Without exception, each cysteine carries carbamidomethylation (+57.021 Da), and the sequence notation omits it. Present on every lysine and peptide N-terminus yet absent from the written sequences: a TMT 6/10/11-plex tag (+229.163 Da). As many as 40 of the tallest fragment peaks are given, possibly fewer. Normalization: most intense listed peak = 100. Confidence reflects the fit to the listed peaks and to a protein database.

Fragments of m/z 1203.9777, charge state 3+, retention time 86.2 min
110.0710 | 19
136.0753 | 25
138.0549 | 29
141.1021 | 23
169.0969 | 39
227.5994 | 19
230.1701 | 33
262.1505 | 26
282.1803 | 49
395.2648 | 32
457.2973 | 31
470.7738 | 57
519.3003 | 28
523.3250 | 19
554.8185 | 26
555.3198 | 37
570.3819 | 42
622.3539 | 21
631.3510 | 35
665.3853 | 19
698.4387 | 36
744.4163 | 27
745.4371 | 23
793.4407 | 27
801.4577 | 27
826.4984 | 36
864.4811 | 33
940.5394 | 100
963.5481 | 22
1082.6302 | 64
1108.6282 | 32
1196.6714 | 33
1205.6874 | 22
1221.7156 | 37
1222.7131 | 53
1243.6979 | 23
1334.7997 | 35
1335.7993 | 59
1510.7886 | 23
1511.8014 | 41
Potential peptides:
1. RVSMELGGLAPFIVFDSANVDQAVAGAMASK - about even, 60%
Precursor neutral mass: 3608.911 Da
Peak identities: 230.17 = tag ion, 864.48 = y7, 744.42 = b12²⁺, 793.44 = y6, 1243.70 = b10, 963.55 = y8, 622.35 = b10²⁺, 665.39 = y4

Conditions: Sample species: Mus musculus. Sample conditions: strain: C57BL/6N; sex: male and female mixed in TMT set. The proteins underwent trypsin digestion. Instrument: Orbitrap Exploris 240; fragmentation: HCD.